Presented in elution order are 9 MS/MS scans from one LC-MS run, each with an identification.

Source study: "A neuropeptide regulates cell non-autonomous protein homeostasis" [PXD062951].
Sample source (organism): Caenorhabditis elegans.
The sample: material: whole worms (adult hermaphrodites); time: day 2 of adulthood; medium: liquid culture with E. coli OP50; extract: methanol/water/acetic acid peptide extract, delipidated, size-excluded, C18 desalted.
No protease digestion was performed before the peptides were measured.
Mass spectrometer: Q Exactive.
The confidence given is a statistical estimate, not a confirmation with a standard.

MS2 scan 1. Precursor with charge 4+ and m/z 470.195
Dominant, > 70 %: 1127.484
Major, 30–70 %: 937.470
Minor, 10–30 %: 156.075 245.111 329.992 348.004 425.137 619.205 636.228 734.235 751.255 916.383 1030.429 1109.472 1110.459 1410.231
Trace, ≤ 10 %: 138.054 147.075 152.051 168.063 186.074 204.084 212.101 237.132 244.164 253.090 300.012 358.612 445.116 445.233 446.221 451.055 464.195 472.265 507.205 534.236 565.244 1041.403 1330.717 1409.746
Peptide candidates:
1. GDHDPNDPNVDHTGHNH - 0.90
Mods: none
Explained intensity: 59%
Bonds covered: 8 of 16
Species: Caenorhabditis elegans
Peak annotations:
y1: 156.075
int(PN): 212.101
y2-NH3: 253.090
b4: 425.137
y4: 464.195
y9-NH3^2: 507.205
y5: 565.244
b6-NH3: 619.205
b6: 636.228
b7-NH3: 734.235
b7: 751.255
y8: 916.383
y9: 1030.429
y10-H2O: 1109.472
y10-NH3: 1110.459
y10: 1127.484

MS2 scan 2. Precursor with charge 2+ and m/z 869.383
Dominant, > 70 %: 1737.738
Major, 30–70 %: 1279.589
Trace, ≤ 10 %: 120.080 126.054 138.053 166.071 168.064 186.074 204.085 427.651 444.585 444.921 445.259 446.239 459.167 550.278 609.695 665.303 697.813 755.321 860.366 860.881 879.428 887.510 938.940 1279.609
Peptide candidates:
1. IDDDPSDTTIDHTRH - 0.90
Mods: none
Explained intensity: 58%
Bonds covered: 6 of 14
Species: Caenorhabditis elegans
Peak annotations:
b4: 459.167
y4: 550.278
y5: 665.303
y12^2: 697.813
y13^2: 755.321
precursor-H2O^2: 860.366
y7: 879.428
y11: 1279.609
precursor: 1737.738

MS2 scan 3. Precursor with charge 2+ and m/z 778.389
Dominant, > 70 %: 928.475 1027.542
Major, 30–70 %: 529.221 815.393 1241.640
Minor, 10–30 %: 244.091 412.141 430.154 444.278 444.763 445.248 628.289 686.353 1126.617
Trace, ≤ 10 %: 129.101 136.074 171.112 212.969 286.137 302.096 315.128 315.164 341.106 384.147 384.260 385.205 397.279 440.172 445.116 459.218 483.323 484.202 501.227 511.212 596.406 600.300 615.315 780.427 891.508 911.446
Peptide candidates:
1. AGDADVVIEARSGPQA - 0.99
Mods: none
Explained intensity: 83%
Bonds covered: 10 of 15
Species: Caenorhabditis elegans
Peak annotations:
b3: 244.091
int(ADV): 286.137
int(DAD): 302.096
b4: 315.128
y3: 315.164
int(ADVV): 385.205
b5-H2O: 412.141
b5: 430.154
y5: 459.218
a6: 501.227
b6-H2O: 511.212
b6: 529.221
y6: 615.315
b7: 628.289
y7: 686.353
y8: 815.393
y9-NH3: 911.446
y9: 928.475
y10: 1027.542
y11: 1126.617
y12: 1241.640

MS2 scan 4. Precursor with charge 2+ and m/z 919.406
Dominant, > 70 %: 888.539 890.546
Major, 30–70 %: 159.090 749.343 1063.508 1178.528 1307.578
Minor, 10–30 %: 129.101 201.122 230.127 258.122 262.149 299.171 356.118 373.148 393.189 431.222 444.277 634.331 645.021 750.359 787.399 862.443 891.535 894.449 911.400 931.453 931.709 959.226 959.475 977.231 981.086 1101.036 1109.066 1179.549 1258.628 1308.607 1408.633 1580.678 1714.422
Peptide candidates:
1. WADGTEDSNIDQLMSR - 0.99
Mods: none
Explained intensity: 30%
Bonds covered: 9 of 15
Species: Caenorhabditis elegans
Peak annotations:
W immonium: 159.090
a2: 230.127
b2: 258.122
y2: 262.149
b3: 373.148
y3: 393.189
y5: 634.331
y7: 862.443
y9: 1063.508
y11: 1307.578
y12: 1408.633
y14: 1580.678

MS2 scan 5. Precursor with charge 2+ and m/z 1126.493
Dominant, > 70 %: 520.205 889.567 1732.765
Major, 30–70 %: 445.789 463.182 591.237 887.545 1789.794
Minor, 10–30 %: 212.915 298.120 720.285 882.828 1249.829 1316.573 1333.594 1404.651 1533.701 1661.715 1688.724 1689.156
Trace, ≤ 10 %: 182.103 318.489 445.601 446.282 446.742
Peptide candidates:
1. SSAPVHYFEDSIAQEAGPSME - 0.90
Mods: none
Explained intensity: 51%
Bonds covered: 6 of 20
Species: Caenorhabditis elegans
Peak annotations:
y4: 463.182
y5: 520.205
y6: 591.237
y7: 720.285
b12: 1333.594
b13: 1404.651
b15: 1661.715
b16: 1732.765
b17: 1789.794

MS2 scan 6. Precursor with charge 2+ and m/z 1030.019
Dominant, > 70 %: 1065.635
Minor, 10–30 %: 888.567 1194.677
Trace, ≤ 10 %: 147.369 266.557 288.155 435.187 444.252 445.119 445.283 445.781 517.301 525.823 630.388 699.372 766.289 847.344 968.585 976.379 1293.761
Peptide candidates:
1. SSIM(ox)TDDVEPPQLLTRQL - 0.90
Mods: oxidation on M4
Explained intensity: 75%
Bonds covered: 8 of 17
Species: Caenorhabditis elegans
Peak annotations:
b3: 288.155
b4: 435.187
y4: 517.301
y5: 630.388
b7: 766.289
b8-H2O: 847.344
y8: 968.585
b9-H2O: 976.379
y9: 1065.635
y10: 1194.677
y11: 1293.761

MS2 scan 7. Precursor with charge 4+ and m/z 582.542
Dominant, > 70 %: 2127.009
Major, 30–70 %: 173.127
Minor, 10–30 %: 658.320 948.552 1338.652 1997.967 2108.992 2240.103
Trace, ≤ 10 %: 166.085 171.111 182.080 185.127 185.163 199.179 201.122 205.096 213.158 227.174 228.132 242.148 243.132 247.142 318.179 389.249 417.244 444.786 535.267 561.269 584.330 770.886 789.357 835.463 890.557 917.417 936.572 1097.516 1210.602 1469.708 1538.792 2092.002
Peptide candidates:
1. SLENFWRNIHLQMPSGRGGQ - 0.90
Mods: none
Explained intensity: 66%
Bonds covered: 7 of 19
Species: Caenorhabditis elegans
Peak annotations:
a2: 173.127
b2: 201.122
int(NI): 228.132
int(LQ): 242.148
int(LE): 243.132
y6: 561.269
y7: 658.320
y8: 789.357
y9: 917.417
y17: 1997.967
y18-H2O: 2108.992
y18: 2127.009
y19: 2240.103

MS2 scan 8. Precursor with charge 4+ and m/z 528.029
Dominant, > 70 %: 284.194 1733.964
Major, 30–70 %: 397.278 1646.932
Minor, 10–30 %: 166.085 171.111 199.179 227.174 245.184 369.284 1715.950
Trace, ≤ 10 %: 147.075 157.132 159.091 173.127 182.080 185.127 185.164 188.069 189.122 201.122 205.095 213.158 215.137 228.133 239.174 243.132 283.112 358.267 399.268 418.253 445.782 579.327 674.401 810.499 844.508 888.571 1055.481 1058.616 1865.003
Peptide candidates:
1. EDMSGFLRTIDGIQKPRF-(amid) - 0.90
Mods: amidation on the C-terminus
Explained intensity: 33%
Bonds covered: 6 of 17
Species: Caenorhabditis elegans
Peak annotations:
y3: 418.253
y5: 674.401
y7: 844.508
y14: 1646.932
y15-H2O: 1715.950
y15: 1733.964
y16: 1865.003

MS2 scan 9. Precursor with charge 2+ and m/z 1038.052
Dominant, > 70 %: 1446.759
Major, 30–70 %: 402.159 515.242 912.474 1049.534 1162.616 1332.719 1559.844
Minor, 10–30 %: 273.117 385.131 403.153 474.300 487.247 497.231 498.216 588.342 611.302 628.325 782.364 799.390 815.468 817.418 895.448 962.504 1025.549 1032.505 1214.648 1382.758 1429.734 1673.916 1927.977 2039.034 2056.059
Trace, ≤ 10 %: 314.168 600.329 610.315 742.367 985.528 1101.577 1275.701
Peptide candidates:
1. SNAELINGLLSM(ox)NLNKLSGA - 0.90
Mods: oxidation on M12
Explained intensity: 46%
Bonds covered: 8 of 19
Species: Caenorhabditis elegans
Peak annotations:
b3: 273.117
int(AEL): 314.168
b4-NH3: 385.131
b4: 402.159
a5: 487.247
b5-H2O: 497.231
b5-NH3: 498.216
b5: 515.242
a6: 600.329
b6-H2O: 610.315
b6-NH3: 611.302
b6: 628.325
b7: 742.367
b8-NH3: 782.364
b8: 799.390
b9-NH3: 895.448
b9: 912.474
b10: 1025.549
y10-H2O: 1032.505
y14-H2O: 1429.734
y16: 1673.916